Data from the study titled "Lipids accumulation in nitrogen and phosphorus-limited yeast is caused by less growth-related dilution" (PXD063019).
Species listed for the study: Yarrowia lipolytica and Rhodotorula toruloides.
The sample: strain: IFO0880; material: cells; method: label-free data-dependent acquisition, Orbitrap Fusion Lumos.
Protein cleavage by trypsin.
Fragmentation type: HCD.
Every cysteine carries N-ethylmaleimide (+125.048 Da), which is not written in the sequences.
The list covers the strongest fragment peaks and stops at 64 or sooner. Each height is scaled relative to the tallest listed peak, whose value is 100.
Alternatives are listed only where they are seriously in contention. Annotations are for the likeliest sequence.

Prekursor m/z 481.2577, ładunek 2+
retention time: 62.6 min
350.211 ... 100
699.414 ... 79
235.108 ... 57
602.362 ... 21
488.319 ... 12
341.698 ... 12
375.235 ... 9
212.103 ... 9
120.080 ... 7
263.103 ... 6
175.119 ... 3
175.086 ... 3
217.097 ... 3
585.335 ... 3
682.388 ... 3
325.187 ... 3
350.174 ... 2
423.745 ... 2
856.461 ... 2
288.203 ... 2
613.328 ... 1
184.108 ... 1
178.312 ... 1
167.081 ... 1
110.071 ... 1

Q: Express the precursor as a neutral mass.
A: It is 960.501 Da, since (m/z − 1.00728) × 2 gives that value.

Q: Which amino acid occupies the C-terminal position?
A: Arginine, written R.

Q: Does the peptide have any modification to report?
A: No, nothing to report.

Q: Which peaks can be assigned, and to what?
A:
350.211 y6^2
699.414 y6
235.108 a2
602.362 y5
488.319 y4
341.698 y6-NH3^2
375.235 y3
212.103 internal PN
120.080 Imm-F
263.103 b2
175.119 y1
585.335 y5-NH3
682.388 y6-NH3
325.187 internal PNL
423.745 y7^2
288.203 y2
184.108 internal PN-CO

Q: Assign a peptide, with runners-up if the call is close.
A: DFPNLSIR
Confidence in the match: 0.99

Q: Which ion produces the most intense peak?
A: That's y6^2 at m/z 350.211, in other words the last 6 residues (PNLSIR), charge 2+.

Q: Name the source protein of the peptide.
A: mannose-1-phosphate guanylyltransferase (Rt10032_c13g5028, A0A511KKW9, Rhodotorula toruloides), residues 486 to 493 (not unique: other genes encoding it, 3).

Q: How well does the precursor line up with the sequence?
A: A theoretical m/z of 481.2587 puts the error at -2.1 ppm.